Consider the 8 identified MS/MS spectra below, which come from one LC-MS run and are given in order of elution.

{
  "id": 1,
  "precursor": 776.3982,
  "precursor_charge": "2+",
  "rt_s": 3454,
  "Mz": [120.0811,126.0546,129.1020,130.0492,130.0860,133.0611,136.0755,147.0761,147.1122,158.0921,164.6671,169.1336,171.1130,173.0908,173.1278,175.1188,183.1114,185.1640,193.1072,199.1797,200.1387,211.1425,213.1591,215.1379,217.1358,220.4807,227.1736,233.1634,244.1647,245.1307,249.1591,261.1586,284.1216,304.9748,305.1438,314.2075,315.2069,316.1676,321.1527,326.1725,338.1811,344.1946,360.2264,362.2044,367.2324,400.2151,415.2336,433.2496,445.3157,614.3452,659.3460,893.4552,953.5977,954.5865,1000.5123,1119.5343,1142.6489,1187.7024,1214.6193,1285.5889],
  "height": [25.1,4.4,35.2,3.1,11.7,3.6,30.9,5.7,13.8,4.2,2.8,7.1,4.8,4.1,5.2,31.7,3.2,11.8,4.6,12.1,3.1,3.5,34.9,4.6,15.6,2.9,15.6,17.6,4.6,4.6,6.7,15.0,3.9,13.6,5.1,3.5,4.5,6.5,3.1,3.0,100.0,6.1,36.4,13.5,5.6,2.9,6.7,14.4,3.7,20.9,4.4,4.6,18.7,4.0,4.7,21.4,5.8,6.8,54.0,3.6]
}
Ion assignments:
- 175.1188: y_1 +R
- 338.1811: y_2 +Y
- 893.4552: y_7
- 1119.5343: y_9 +PE
- 433.2496: b_3 +YIR
- 659.3460: b_5 +PE
- 1000.5123: b_8 +MPI
- 1214.6193: b_10 +VD
- 158.0921: y_1-NH3
- 321.1527: y_2-NH3
- 249.1591: a_2
- 136.0755: immonium Y
Best candidate: YIRPEMPIVDYR
Reliability: fairly high
Chemical formula: C71H110N18O19S
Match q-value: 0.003
Precursor neutral mass: 1550.782 Da

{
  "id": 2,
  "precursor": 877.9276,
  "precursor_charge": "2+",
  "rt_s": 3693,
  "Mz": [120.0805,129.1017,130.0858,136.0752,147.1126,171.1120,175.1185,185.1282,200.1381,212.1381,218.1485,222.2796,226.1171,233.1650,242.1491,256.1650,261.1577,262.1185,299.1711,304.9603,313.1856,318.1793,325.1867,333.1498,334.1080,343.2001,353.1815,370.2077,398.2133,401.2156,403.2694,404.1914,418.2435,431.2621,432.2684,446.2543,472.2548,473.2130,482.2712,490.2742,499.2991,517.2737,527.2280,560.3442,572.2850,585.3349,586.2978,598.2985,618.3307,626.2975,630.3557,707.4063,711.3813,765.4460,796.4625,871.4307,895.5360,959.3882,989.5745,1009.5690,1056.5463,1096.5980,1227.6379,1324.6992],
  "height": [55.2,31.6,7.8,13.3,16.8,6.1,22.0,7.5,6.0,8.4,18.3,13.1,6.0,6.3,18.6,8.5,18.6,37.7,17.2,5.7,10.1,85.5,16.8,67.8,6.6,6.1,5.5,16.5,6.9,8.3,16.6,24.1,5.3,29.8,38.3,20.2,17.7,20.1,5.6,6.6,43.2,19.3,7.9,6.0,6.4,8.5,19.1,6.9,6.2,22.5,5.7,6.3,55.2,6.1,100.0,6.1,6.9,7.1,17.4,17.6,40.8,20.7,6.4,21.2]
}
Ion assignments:
- 175.1185: y_1 +R
- 499.2991: y_4 +PNL
- 796.4625: y_7 +PTV
- 895.5360: y_8 +V
- 1009.5690: y_9 +N
- 1096.5980: y_10 +S
- 1227.6379: y_11 +M
- 1324.6992: y_12 +P
- 711.3813: y_13++ +P
- 334.1080: b_3 +MSD
- 959.3882: b_9
- 482.2712: y_4-NH3
- 325.1867: int PNL
- 527.2280: int PPMSN
- 626.2975: int PPMSNV
Best candidate: MSDPPMSNVPTVPNLR
Reliability: high
Chemical formula: C74H123N21O24S2
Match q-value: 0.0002
Precursor neutral mass: 1753.841 Da

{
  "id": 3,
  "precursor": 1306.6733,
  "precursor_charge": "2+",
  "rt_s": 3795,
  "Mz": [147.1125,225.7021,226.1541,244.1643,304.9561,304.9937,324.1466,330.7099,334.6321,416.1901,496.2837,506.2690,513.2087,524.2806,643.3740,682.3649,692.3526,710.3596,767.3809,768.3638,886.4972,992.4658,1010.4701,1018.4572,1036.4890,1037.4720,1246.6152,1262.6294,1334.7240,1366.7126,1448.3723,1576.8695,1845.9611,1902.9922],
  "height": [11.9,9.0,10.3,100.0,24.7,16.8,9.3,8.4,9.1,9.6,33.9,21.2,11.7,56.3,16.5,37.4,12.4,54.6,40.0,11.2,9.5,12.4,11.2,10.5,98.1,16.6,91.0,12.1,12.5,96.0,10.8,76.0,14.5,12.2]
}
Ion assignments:
- 147.1125: y_1 +K
- 244.1643: y_2 +P
- 643.3740: y_6
- 886.4972: y_9 +GSV
- 1366.7126: y_14
- 1576.8695: y_16 +PL
- 1845.9611: y_19 +PGD
- 1902.9922: y_20 +G
- 524.2806: b_5
- 710.3596: b_6 +W
- 767.3809: b_7 +G
- 1036.4890: b_10 +PGD
- 1246.6152: b_12 +PL
- 226.1541: y_2-H2O
- 1262.6294: y_25-NH3++
- 506.2690: b_5-H2O
- 692.3526: b_6-H2O
- 496.2837: a_5
- 682.3649: a_6
- 324.1466: int HW
Best candidate: ATLTHWGPGDPLPGPTQGSVGQTIPK
Reliability: fairly high
Chemical formula: C117H182N32O36
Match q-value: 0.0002
Precursor neutral mass: 2611.332 Da

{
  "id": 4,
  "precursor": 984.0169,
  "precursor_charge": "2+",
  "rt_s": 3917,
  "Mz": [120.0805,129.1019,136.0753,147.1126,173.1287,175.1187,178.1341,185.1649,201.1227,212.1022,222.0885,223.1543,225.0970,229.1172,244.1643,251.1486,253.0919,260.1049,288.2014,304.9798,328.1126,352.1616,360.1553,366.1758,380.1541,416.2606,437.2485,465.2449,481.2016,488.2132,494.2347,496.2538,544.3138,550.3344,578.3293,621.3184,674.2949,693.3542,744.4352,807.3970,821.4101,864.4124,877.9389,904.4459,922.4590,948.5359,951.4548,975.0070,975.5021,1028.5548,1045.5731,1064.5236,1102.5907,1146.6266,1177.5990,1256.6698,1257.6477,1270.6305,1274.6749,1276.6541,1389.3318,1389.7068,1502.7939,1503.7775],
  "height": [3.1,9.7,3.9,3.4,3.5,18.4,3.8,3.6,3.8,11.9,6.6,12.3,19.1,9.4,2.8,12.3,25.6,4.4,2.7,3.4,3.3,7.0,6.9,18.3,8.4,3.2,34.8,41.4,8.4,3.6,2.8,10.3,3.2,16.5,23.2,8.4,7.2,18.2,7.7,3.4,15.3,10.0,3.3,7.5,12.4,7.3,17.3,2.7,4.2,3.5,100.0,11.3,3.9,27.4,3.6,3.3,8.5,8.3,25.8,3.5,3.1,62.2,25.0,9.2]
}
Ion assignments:
- 175.1187: y_1 +R
- 288.2014: y_2 +L
- 416.2606: y_3 +Q
- 544.3138: y_4 +Q
- 744.4352: y_6 +SL
- 948.5359: y_8 +GF
- 1045.5731: y_9 +P
- 1146.6266: y_10 +T
- 1274.6749: y_11 +Q
- 1389.7068: y_12 +D
- 1502.7939: y_13 +I
- 877.9389: y_15++ +DH
- 465.2449: b_4
- 578.3293: b_5 +I
- 693.3542: b_6 +D
- 821.4101: b_7 +Q
- 922.4590: b_8 +T
- 1028.5548: y_9-NH3
- 1256.6698: y_11-H2O
- 1257.6477: y_11-NH3
- 904.4459: b_8-H2O
- 185.1649: a_2
- 437.2485: a_4
- 550.3344: a_5
- 975.0070: prec-H2O++
- 975.5021: prec-NH3++
- 173.1287: int SL-CO
- 201.1227: int SL
- 223.1543: int HI-CO
- 225.0970: int DH-CO
- 229.1172: int ID
- 251.1486: int HI
- 253.0919: int DH
- 352.1616: int VDH
- 366.1758: int DHI
- 481.2016: int DHID
- 494.2347: int HIDQ
- 120.0805: immonium F
Best candidate: LVDHIDQTPGFSLQQLR
Reliability: high
Chemical formula: C87H139N25O27
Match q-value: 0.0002
Precursor neutral mass: 1966.019 Da

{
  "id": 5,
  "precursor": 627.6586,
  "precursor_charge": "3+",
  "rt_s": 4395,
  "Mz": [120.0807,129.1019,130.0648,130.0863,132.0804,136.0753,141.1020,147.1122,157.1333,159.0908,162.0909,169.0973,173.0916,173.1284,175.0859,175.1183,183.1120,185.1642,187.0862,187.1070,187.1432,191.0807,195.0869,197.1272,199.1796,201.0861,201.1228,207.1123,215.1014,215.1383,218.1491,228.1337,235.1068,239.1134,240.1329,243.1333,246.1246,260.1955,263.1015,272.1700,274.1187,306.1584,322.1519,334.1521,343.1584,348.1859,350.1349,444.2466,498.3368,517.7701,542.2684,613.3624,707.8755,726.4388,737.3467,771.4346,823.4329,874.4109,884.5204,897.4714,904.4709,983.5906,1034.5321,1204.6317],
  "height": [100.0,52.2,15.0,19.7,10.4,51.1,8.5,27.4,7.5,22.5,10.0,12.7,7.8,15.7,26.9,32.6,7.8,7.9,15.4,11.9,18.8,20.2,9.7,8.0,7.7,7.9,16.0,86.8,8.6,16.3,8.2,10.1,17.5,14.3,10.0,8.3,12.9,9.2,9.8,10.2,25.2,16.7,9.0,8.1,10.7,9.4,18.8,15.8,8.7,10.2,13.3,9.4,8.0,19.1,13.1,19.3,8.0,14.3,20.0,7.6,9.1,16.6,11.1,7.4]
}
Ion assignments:
- 175.1183: y_1 +R
- 272.1700: y_2 +P
- 498.3368: y_4 +LI
- 613.3624: y_5 +D
- 185.1642: a_2
Best candidate: VIHNSMC[+57.0215]IAEIDLIPR
Reliability: fairly high
Chemical formula: C81H137N23O24S2
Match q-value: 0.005
Precursor neutral mass: 1879.954 Da

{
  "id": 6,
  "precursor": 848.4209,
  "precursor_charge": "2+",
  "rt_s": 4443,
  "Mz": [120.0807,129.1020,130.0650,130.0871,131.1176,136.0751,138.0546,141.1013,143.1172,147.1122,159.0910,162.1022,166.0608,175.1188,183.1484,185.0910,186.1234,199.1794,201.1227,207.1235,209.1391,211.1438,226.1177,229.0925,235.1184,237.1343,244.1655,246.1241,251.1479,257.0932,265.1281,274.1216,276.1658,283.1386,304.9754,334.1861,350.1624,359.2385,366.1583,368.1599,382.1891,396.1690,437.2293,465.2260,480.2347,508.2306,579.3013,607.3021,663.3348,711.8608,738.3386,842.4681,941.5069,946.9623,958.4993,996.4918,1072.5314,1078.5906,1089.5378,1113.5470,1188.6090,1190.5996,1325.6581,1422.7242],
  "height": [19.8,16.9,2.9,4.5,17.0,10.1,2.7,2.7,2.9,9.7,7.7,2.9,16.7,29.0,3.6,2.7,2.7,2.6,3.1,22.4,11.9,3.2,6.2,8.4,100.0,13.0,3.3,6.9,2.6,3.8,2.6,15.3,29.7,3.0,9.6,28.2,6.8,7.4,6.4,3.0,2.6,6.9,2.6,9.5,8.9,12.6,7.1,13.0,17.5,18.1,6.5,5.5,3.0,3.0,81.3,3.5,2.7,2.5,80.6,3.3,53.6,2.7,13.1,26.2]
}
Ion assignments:
- 175.1188: y_1 +R
- 359.2385: y_3 +AL
- 958.4993: y_8
- 1089.5378: y_9 +M
- 1188.6090: y_10 +V
- 1325.6581: y_11 +H
- 663.3348: y_11++
- 1422.7242: y_12 +P
- 711.8608: y_12++
- 274.1216: b_2 +LC[+57.0215]
- 508.2306: b_4 +PH
- 607.3021: b_5 +V
- 738.3386: b_6 +M
- 246.1241: a_2
- 480.2347: a_4
- 579.3013: a_5
- 207.1235: int PH-CO
- 209.1391: int HV-CO
- 235.1184: int PH
- 237.1343: int HV
- 334.1861: int PHV
- 465.2260: int PHVM
Best candidate: LC[+57.0215]PHVMPMLEEALR
Reliability: high
Chemical formula: C73H122N20O20S3
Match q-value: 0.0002
Precursor neutral mass: 1694.827 Da

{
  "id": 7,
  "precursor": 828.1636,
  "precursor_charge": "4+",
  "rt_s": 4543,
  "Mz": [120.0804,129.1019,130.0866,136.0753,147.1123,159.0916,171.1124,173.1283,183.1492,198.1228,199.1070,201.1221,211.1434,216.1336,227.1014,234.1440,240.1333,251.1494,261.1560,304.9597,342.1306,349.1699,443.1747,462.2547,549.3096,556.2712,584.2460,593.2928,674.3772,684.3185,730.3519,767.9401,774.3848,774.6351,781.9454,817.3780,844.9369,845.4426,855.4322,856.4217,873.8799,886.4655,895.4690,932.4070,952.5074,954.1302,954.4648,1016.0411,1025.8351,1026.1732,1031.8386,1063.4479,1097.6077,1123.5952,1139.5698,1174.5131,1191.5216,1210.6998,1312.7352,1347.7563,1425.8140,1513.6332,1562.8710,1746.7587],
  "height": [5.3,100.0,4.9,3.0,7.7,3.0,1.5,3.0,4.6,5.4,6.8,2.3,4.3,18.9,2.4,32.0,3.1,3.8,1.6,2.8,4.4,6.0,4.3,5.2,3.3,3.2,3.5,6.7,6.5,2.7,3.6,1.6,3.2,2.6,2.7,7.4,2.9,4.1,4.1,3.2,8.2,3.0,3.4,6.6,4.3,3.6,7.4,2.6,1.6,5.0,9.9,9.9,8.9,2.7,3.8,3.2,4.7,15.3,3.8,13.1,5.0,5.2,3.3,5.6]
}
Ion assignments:
- 147.1123: y_1 +K
- 234.1440: y_2 +S
- 349.1699: y_3 +D
- 462.2547: y_4 +L
- 593.2928: y_5 +M
- 730.3519: y_6 +H
- 817.3780: y_7 +S
- 932.4070: y_8 +D
- 1063.4479: y_9 +M
- 1191.5216: y_10 +Q
- 1746.7587: y_15
- 873.8799: y_15++
- 1031.8386: y_26+++
- 216.1336: b_2 +SK
- 1312.7352: b_11
- 1425.8140: b_12 +L
- 1562.8710: b_13 +H
- 781.9454: b_13++
- 952.5074: b_16++ +PED
- 1123.5952: b_19++ +TLQ
- 1025.8351: b_26+++
- 129.1019: y_1-H2O
- 130.0866: y_1-NH3
- 198.1228: b_2-H2O
- 199.1070: b_2-NH3
- 886.4655: b_15-NH3++
- 183.1492: int PL-CO
- 211.1434: int PL
- 227.1014: int PE
- 251.1494: int LH
- 261.1560: int LF
- 342.1306: int PED
- 443.1747: int PEDT
- 684.3185: int PEDTLQ
- 120.0804: immonium F
- 1026.1732: b_26+++ M+1
Best candidate: SKPLLFRPIMELHPEDTLQMDSHMLDSK via the M+1 peak
Reliability: fairly high
Chemical formula: C145H234N38O44S3
Precursor neutral mass: 3308.625 Da (M+1 peak)

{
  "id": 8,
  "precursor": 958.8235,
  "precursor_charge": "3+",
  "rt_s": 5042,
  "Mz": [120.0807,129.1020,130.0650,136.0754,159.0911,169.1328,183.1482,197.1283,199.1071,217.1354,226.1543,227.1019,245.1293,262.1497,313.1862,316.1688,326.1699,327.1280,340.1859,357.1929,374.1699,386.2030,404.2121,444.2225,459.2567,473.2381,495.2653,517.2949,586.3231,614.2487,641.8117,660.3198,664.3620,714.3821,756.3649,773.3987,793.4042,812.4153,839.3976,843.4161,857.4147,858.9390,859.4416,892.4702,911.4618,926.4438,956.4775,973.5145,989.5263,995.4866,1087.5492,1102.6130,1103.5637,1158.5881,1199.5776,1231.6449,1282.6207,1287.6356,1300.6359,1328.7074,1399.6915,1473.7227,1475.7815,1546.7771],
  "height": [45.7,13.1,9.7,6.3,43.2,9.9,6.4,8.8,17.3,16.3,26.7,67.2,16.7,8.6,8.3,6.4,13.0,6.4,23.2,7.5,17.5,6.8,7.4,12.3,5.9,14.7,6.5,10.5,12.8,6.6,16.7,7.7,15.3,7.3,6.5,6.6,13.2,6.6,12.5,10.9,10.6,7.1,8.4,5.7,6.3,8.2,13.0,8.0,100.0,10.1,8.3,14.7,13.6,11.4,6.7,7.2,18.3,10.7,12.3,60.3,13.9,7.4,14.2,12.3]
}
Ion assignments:
- 404.2121: y_3 +QEK
- 517.2949: y_4 +L
- 664.3620: y_5 +F
- 793.4042: y_6 +E
- 892.4702: y_7 +V
- 989.5263: y_8 +P
- 495.2653: y_8++
- 1102.6130: y_9 +I
- 1231.6449: y_10 +E
- 1328.7074: y_11 +P
- 1475.7815: y_12 +F
- 1103.5637: y_20++
- 357.1929: b_3 +LGW
- 444.2225: b_4 +S
- 995.4866: b_10
- 1199.5776: b_12 +FG
- 1300.6359: b_13 +T
- 1399.6915: b_14 +V
- 1546.7771: b_15 +F
- 129.1020: y_1-H2O
- 386.2030: y_3-H2O
- 1158.5881: y_21-H2O++
- 1282.6207: b_13-H2O
- 641.8117: b_13-H2O++
- 169.1328: int PV-CO
- 197.1283: int PV
- 199.1071: int PE-CO
- 226.1543: int PK
- 227.1019: int PE
- 245.1293: int FP
- 313.1862: int SPK
- 326.1699: int PVE
- 327.1280: int PGGD
- 340.1859: int PEI
- 374.1699: int FPE
- 473.2381: int VFPE
- 586.3231: int PVEFL
- 714.3821: int PVEFLQ
- 120.0807: immonium F
- 159.0911: immonium W
Best candidate: LGWSPKPGGDFGTVFPEIPVEFLQEK
Reliability: high
Chemical formula: C137H200N30O38
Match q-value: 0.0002
Precursor neutral mass: 2873.449 Da

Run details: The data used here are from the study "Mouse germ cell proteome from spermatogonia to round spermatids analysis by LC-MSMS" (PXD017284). Sample source (organism): Mus musculus. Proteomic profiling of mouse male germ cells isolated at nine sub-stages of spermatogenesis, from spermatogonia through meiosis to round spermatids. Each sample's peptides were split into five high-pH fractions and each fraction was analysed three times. Experimental condition: material: male germ cells; fraction: fraction 4. enzyme=trypsin. Mass spectrometer: Q Exactive HF. Fragmentation method: HCD.